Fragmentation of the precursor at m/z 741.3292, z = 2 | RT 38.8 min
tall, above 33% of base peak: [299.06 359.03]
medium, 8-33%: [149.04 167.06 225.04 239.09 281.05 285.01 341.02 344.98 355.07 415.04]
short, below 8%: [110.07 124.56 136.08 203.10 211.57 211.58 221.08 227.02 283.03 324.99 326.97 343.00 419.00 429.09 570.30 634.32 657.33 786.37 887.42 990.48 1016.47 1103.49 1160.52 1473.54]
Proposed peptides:
1) YGTGSETESPRNPS, 0.90
Modified residues: none
Chemical formula: C60H92N18O26
Calculated monoisotopic mass: 1480.6430 Da
Mass error: +0.6 ppm
Matched intensity: 5%
Backbone bonds with an ion: 8 of 13
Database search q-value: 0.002
Protein match: Fibrinogen alpha chain (FGA, P02671)
Residues: 277-290
Organism: Homo sapiens
Observed mass: 1480.644 Da
Order taken from the database: Y1-T3, P10-N12, P13-S14
Assignments: 887.42 -> y8; 657.33 -> y6; 570.30 -> y5; 1016.47 -> y9; 786.37 -> y7; 136.08 -> Imm-Y; 1103.49 -> y10; 1160.52 -> y11; 203.10 -> y2

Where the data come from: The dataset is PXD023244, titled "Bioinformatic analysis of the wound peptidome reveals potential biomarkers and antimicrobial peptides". The sample material stems from Homo sapiens. Wound fluid mixed with 8 M urea plus RapiGest, 30 kDa cut-off filtration, filtrate peptides analysed by C18 nanoLC-MS/MS on Orbitrap Fusion or Q Exactive HF-X, top-20 data-dependent acquisition, label free. Recorded for this sample: material: wound fluid; method: Q Exactive HF-X, label free, data-dependent acquisition. The peptides were not produced by a protease digestion step.